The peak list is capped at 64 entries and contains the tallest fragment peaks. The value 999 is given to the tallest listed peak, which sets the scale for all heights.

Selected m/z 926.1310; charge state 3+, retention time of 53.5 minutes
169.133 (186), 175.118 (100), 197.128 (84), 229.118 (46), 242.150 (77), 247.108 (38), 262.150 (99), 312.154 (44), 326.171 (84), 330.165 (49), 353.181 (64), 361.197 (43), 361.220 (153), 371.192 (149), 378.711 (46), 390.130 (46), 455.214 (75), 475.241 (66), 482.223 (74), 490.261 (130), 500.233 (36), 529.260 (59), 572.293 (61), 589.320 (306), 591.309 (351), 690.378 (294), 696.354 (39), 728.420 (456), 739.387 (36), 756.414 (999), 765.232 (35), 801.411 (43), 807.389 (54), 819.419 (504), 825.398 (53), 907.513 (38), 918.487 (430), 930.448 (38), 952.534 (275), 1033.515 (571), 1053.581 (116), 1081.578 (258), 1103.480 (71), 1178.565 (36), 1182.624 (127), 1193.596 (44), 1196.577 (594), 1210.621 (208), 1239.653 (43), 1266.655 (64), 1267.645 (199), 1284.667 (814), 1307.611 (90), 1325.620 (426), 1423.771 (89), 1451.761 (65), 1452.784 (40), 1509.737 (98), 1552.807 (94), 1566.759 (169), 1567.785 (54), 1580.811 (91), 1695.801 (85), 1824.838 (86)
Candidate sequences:
1) RGFGGPK[Propionyl]PVEEGK[Propionyl]EYDVEVTEVSR: fairly high
Calculated monoisotopic mass: 2775.3715 Da; Precursor error: -0.1 ppm; Intensity explained: 83%; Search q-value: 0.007; Protein: Deoxyribonuclease/rho motif-related TRAM domain containing protein (NVIE_009570, A0A060HET4); Position in protein: 16-39; Neutral mass: 2775.371 Da; Order not fixed by the main ion series: R1-F3, P8-V9
Fragment matches: 169.133 is int PV-CO; 175.118 is y1; 197.128 is int PV; 229.118 is b5-H2O^2; 242.150 is int GK[Propionyl]; 262.150 is y2; 312.154 is int EVT-H2O; 326.171 is int PVE; 330.165 is int EVT; 353.181 is int EGK[Propionyl]-H2O; 361.197 is b3; 361.220 is y3; 371.192 is int EGK[Propionyl]; 378.711 is b7^2; 455.214 is int PVEE; 475.241 is b5; 490.261 is y4; 500.233 is int EEGK[Propionyl]; 572.293 is b6; 591.309 is y5; 690.378 is y6; 696.354 is int PVEEGK[Propionyl]; 728.420 is a7; 739.387 is b7-NH3; 756.414 is b7; 801.411 is y7-H2O; 819.419 is y7; 918.487 is y8; 952.534 is b9; 1033.515 is y9; 1053.581 is a10; 1081.578 is b10; 1178.565 is y10-H2O; 1182.624 is a11; 1193.596 is b11-NH3; 1196.577 is y10; 1210.621 is b11; 1239.653 is a12; 1267.645 is b12; 1307.611 is y11-H2O; 1325.620 is y11; 1423.771 is a13; 1451.761 is b13; 1509.737 is y12; 1552.807 is a14; 1566.759 is y13; 1580.811 is b14; 1695.801 is y14; 1824.838 is y15

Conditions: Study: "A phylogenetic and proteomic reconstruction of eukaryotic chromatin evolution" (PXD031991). Sample details: organism: Acanthamoeba castellanii; extract: acid-extracted histones. Proteolysis was carried out with trypsin. Data were collected with HCD fragmentation on Orbitrap Fusion Lumos.